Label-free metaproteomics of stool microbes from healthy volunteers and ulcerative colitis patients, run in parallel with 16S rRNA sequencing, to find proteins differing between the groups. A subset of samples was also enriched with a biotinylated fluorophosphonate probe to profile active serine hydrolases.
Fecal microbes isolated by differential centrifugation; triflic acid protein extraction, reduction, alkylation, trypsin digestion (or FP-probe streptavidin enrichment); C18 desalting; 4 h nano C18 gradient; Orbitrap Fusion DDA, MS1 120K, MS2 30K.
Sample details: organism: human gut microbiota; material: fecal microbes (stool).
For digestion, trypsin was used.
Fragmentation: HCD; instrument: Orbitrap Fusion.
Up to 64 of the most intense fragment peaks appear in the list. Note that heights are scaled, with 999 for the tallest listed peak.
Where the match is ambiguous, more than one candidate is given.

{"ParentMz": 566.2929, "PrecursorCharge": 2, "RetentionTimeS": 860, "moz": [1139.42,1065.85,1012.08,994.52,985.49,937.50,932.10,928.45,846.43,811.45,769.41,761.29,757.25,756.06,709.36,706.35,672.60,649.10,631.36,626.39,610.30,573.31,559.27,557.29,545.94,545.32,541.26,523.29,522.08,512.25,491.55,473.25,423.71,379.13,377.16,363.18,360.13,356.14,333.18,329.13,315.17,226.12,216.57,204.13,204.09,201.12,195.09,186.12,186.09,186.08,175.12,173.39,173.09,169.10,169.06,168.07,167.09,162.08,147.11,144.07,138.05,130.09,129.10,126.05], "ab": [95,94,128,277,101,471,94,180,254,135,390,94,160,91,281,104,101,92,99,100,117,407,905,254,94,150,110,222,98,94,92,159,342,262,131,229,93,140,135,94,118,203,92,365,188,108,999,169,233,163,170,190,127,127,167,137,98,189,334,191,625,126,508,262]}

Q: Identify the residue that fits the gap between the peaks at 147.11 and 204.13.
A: Gap: 57.02 | Match: glycine (G) | Residue mass: 57.02

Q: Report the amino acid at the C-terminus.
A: Lysine (K).

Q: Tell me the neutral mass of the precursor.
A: 1130.571 Da = 2 × (m/z − 1.00728).

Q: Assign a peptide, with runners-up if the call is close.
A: HGPAPIPEEGK (99%)

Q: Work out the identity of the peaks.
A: 129.10 = y1-18; 130.09 = y1-17; 147.11 = y1; 167.09 = a2; 169.10 = int PA; 186.12 = y2-18; 195.09 = b2; 204.13 = y2; 226.12 = int GPA; 315.17 = y3-18; 333.18 = y3; 356.14 = int PEE; 363.18 = b4; 541.26 = y5-18; 545.32 = a6; 557.29 = p-18^2; 559.27 = y5; 573.31 = b6; 769.41 = y7; 928.45 = b9; 937.50 = y9; 994.52 = y10